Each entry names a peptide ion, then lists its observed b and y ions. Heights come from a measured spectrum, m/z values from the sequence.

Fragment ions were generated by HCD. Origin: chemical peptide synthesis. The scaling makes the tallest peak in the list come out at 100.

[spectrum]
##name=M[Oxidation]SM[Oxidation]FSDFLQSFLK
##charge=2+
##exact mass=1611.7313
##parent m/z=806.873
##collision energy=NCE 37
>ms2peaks
(147.113,53) [y1]
(235.075,96) [b2]
(260.197,53) [y2]
(382.110,70) [b3]
(407.265,40) [y3]
(494.297,100) [y4]
(529.179,7) [b4]
(622.356,52) [y5]
(731.237,7) [b6]
(735.440,43) [y6]
(878.306,8) [b7]
(882.508,39) [y7]
(991.390,4) [b8]
(997.535,43) [y8]
(1084.567,71) [y9]
(1231.636,45) [y10]
(1378.671,4) [y11]
(1465.703,3) [y12]

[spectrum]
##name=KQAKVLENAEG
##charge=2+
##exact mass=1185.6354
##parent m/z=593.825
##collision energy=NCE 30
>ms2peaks
(205.082,42) [y2]
(257.161,22) [b2]
(276.119,25) [y3]
(328.198,42) [b3]
(399.248,18) [b7++]
(491.788,100) [b9++]
(555.361,35) [b5]
(556.309,93) [b10++]
(632.289,22) [y6]
(668.445,27) [b6]
(797.488,64) [b7]
(911.531,49) [b8]
(930.489,60) [y9]
(982.568,67) [b9]
(1058.548,35) [y10]

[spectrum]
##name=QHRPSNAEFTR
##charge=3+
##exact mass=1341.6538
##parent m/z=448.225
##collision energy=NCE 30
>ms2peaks
(175.119,24) [y1]
(212.121,4) [y3++]
(260.143,1) [b4++]
(266.125,2) [b2]
(276.167,24) [y2]
(303.659,2) [b5++]
(422.226,3) [b3]
(423.235,100) [y3]
(461.225,9) [y8++]
(534.255,17) [b9++]
(539.275,57) [y9++]
(552.278,65) [y4]
(584.778,2) [b10++]
(606.311,5) [b5]
(607.805,49) [y10++]
(623.315,35) [y5]
(737.358,9) [y6]
(824.390,8) [y7]
(921.442,10) [y8]

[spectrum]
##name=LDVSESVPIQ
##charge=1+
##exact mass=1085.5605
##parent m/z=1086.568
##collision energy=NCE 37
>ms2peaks
(147.076,100) [y1]
(229.118,54) [b2]
(260.160,53) [y2]
(328.187,40) [b3]
(357.213,81) [y3]
(415.219,25) [b4]
(456.282,7) [y4]
(544.261,5) [b5]
(631.293,5) [b6]

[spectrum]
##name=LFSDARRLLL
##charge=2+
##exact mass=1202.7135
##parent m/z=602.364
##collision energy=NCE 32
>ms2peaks
(132.102,5) [y1]
(245.186,7) [y2]
(261.160,10) [b2]
(371.258,48) [y6++]
(423.733,8) [b7++]
(428.772,2) [y7++]
(472.288,5) [y8++]
(480.275,7) [b8++]
(514.371,2) [y4]
(536.817,11) [b9++]
(545.822,100) [y9++]

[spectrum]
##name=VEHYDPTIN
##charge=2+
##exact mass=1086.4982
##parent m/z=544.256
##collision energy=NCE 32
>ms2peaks
(133.061,56) [y1]
(229.118,39) [b2]
(246.145,6) [y2]
(366.177,29) [b3]
(529.241,28) [b4]
(644.267,100) [b5]
(741.320,11) [b6]
(842.368,62) [b7]
(955.452,12) [b8]

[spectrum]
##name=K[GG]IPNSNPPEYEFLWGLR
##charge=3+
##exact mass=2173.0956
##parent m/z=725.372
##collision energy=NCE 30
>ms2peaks
(175.119,6) [y1]
(288.203,2) [y2]
(345.224,13) [y3]
(356.229,19) [b2]
(384.704,1) [b6++]
(531.304,21) [y4]
(567.325,2) [b4]
(644.388,11) [y5]
(654.357,3) [b5]
(655.332,10) [y10++]
(692.331,1) [b11++]
(703.859,100) [y11++]
(768.400,22) [b6]
(791.456,17) [y6]
(909.944,6) [y15++]
(920.499,11) [y7]
(1083.562,11) [y8]
(1091.548,2) [b9]
(1212.605,5) [y9]
(1309.658,20) [y10]
(1406.710,8) [y11]